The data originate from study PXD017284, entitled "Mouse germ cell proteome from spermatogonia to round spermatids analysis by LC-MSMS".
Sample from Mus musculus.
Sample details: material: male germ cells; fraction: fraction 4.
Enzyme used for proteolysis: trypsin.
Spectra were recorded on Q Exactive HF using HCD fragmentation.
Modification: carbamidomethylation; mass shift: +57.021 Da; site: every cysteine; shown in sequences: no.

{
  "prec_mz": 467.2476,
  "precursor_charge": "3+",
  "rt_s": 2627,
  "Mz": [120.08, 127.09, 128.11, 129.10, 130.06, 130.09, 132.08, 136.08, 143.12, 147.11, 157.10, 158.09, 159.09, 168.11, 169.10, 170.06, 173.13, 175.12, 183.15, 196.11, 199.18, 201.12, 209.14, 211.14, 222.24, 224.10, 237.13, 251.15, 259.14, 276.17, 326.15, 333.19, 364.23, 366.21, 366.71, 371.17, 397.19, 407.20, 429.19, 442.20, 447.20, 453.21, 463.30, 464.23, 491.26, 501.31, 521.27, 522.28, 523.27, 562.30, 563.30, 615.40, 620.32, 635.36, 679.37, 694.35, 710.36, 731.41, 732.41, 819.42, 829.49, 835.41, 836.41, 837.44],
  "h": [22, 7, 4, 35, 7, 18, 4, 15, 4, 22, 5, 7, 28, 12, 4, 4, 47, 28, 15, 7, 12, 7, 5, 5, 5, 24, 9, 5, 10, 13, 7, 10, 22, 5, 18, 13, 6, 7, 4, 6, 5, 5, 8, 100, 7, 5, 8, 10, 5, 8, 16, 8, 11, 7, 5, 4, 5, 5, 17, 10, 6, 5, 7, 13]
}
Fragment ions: 175.12 (y1); 276.17 (y2); 407.20 (y3); 464.23 (y4); 563.30 (y5); 620.32 (y6); 364.23 (b3); 463.30 (b4); 679.37 (b6); 837.44 (b8); 158.09 (y1-NH3); 259.14 (y2-NH3); 447.20 (y4-NH3); 224.10 (y4-NH3++); 819.42 (b8-H2O); 199.18 (a2); 453.21 (internal HVTD)
Best match: LLHVTDTGVGMTR
Assignment confidence: almost certain
Runners-up: n/a
Calculated monoisotopic mass: 1398.7289 Da; Cleavages seen: 9 of 12; Protein match: Endoplasmin (Hsp90b1, P08113); Species: Mus musculus; Observed mass: 1398.721 Da; Order taken from the database: L1-H3, T5-D6